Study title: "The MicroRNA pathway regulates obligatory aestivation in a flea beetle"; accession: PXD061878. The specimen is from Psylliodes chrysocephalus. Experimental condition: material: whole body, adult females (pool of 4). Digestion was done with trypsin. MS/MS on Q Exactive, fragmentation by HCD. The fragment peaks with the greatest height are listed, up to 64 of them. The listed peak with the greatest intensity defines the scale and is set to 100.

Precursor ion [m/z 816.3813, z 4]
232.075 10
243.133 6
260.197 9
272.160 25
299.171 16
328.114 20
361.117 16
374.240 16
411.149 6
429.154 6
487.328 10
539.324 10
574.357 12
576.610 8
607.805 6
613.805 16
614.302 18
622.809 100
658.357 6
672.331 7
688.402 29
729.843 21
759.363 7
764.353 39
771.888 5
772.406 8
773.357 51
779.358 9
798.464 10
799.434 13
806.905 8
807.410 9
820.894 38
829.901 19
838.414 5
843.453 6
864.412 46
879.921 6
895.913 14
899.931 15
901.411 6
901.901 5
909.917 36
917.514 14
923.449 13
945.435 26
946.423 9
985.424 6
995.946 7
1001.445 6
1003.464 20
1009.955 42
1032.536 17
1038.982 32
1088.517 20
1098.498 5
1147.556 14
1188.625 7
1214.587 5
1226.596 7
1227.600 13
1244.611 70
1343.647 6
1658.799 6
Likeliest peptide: AVQLNFHD[Dehydrated]GHLEDSIC[Carbamidomethyl]AEPDDTQNSLNIK
Posterior probability: 75%
Fragment annotation: internal C[Carbamidomethyl]A = 232.075 | internal LE = 243.133 | y2 = 260.197 | b3 = 299.171 | internal PDD = 328.114 | internal C[Carbamidomethyl]AE = 361.117 | y3 = 374.240 | y4 = 487.328 | y5 = 574.357 | b11 2+ = 607.805 | y11-H2O 2+ = 613.805 | y11-NH3 2+ = 614.302 | y11 2+ = 622.809 | b12 2+ = 672.331 | y6 = 688.402 | b13 2+ = 729.843 | b14-H2O 2+ = 764.353 | b14 2+ = 773.357 | y7-NH3 = 799.434 | b15-H2O 2+ = 820.894 | b15 2+ = 829.901 | b16-NH3 2+ = 901.411 | b16 2+ = 909.917 | y8 = 917.514 | b17 2+ = 945.435 | b18-NH3 2+ = 1001.445 | b18 2+ = 1009.955 | y9 = 1032.536 | y10 = 1147.556 | y11-H2O = 1226.596 | y11-NH3 = 1227.600 | y11 = 1244.611 | b12 = 1343.647 | b15 = 1658.799